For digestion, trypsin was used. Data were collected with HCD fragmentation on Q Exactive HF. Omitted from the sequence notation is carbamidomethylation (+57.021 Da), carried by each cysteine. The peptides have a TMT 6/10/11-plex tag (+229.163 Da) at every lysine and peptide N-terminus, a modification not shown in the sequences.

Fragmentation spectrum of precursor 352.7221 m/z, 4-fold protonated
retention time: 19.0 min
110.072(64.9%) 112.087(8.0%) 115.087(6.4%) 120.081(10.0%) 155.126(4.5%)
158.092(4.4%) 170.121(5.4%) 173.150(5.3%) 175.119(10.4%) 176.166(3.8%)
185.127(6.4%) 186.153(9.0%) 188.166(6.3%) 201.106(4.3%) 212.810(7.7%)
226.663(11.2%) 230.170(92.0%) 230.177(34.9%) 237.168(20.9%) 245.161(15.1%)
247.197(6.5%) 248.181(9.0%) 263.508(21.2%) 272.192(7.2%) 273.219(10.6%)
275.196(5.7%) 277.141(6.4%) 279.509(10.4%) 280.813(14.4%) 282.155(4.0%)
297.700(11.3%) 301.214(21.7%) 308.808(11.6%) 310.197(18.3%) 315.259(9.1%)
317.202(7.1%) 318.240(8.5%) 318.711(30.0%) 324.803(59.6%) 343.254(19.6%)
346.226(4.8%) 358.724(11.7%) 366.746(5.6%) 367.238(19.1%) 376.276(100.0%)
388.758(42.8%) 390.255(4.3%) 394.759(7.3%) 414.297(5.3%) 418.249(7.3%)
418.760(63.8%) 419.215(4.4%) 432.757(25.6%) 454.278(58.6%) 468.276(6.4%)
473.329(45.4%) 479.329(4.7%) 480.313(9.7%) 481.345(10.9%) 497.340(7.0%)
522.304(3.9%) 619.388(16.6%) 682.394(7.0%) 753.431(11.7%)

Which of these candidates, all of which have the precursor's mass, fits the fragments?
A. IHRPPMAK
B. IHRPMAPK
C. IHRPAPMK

Candidate B. b and y ions with a match: 8 for A, 11 for B and 8 for C.

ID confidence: 0.99
Peak identities: 376.276 (y1), 230.170 (tag ion), 110.072 (immonium H), 473.329 (y2), 318.711 (b3(2+)), 432.757 (b5(2+)), 237.168 (y2(2+)), 343.254 (b1), 367.238 (b4(2+)), 619.388 (b3-17), 245.161 (b4(3+)), 358.724 (b4-17(2+)), 480.313 (b2), 315.259 (a1), 112.087 (immonium R-17), 212.810 (b3(3+)), 468.276 (b6(2+))